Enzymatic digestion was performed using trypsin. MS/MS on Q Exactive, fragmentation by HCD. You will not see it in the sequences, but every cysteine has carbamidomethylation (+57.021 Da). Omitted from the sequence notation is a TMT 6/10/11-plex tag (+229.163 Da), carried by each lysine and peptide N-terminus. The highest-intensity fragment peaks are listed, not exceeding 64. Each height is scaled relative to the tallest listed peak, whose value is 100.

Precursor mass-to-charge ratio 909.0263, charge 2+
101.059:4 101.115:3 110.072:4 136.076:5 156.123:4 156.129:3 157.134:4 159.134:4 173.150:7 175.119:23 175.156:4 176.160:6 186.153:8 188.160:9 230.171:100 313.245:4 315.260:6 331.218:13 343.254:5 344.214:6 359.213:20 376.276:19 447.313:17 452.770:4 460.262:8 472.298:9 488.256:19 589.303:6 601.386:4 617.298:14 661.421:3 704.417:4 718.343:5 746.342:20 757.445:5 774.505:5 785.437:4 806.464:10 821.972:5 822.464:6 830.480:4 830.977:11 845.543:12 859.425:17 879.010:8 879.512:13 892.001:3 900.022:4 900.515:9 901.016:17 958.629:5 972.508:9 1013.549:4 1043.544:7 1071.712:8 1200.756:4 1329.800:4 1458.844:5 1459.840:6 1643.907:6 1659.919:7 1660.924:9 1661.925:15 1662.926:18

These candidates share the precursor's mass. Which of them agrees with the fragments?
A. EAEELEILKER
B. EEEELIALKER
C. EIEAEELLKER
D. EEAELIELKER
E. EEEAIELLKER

Option: B; peptide: EEEELIALKER. The counts of b and y ions that match are 8 for A, 18 for B, 9 for C, 10 for D and 12 for E.

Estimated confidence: 0.99
Ion assignments: 175.119 -> y1, 230.171 -> tag ion, 331.218 -> a1, 359.213 -> b1, 460.262 -> a2, 488.256 -> b2, 589.303 -> a3, 617.298 -> b3, 661.421 -> y3, 718.343 -> a4, 746.342 -> b4, 757.445 -> b9²⁺, 774.505 -> y4, 821.972 -> b10²⁺, 845.543 -> y5, 859.425 -> b5, 900.022 -> prec-H2O²⁺, 900.515 -> prec-NH3²⁺, 901.016 -> prec-NH3²⁺ isotope, 958.629 -> y6, 972.508 -> b6, 1043.544 -> b7, 1071.712 -> y7, 1200.756 -> y8, 1329.800 -> y9, 1458.844 -> y10, 1459.840 -> y10 isotope